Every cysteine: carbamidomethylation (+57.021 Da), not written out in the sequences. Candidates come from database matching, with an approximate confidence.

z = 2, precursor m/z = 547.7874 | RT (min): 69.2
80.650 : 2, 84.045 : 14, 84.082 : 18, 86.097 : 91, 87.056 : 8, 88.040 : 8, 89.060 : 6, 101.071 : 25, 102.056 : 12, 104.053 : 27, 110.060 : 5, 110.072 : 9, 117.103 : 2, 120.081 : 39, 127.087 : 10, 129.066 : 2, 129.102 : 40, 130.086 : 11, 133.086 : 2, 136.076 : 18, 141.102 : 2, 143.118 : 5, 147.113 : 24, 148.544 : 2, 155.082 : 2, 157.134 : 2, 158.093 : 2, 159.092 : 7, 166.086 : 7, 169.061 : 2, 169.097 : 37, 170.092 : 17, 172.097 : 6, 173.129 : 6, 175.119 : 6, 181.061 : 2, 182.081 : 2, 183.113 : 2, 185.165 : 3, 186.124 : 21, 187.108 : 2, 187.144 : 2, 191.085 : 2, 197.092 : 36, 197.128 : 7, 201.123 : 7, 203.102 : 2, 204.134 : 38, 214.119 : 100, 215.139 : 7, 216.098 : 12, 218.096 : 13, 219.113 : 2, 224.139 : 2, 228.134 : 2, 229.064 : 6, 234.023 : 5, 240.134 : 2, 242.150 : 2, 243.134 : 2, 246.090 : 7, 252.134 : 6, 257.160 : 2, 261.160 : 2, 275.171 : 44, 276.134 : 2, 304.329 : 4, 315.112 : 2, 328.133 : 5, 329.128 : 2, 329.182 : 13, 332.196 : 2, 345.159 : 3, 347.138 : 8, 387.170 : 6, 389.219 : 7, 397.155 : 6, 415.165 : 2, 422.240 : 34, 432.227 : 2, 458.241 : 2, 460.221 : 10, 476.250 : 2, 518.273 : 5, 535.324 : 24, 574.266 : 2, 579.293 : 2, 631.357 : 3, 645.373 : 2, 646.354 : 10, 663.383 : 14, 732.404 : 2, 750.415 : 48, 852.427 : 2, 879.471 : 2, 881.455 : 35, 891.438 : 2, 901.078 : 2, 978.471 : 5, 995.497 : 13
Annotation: 147.113 [y1 +K] | 204.134 [y2 +G] | 275.171 [y3 +A] | 422.240 [y4 +F] | 535.324 [y5 +L] | 663.383 [y6 +Q] | 332.196 [y6²⁺] | 750.415 [y7 +S] | 881.455 [y8 +M] | 995.497 [y9 +N] | 214.119 [b2 +VN] | 345.159 [b3 +M] | 891.438 [b8] | 129.102 [y1-H2O] | 130.086 [y1-NH3] | 187.108 [y2-NH3] | 257.160 [y3-H2O] | 646.354 [y6-NH3] | 732.404 [y7-H2O] | 432.227 [y8-H2O²⁺] | 978.471 [y9-NH3] | 197.092 [b2-NH3] | 328.133 [b3-NH3] | 415.165 [b4-NH3] | 186.124 [a2] | 129.066 [internal AG] | 216.098 [internal SQ] | 218.096 [internal NM-CO] | 219.113 [internal FA] | 242.150 [internal QL] | 246.090 [internal NM] | 261.160 [internal LF] | 276.134 [internal FAG] | 329.128 [internal MSQ-H2O] | 329.182 [internal SQL] | 347.138 [internal MSQ] | 389.219 [internal QLF] | 460.221 [internal MSQL] | 476.250 [internal SQLF] | 84.045 [imm Q-NH3] | 84.082 [imm K-NH3] | 86.097 [imm L/I] | 87.056 [imm N] | 101.071 [imm Q] | 104.053 [imm M] | 120.081 [imm F]
Call: VNMSQLFAGK
Estimated probability: 99%
Formula: C48H79N13O14S; Calculated mass: 1093.5590 Da; Error: +1.1 ppm; Matched intensity: 75%; Backbone bonds with an ion: 9 of 9; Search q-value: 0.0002; Observed mass: 1093.560 Da

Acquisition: Digestion of the proteins employed trypsin. Instrument of acquisition: Q Exactive.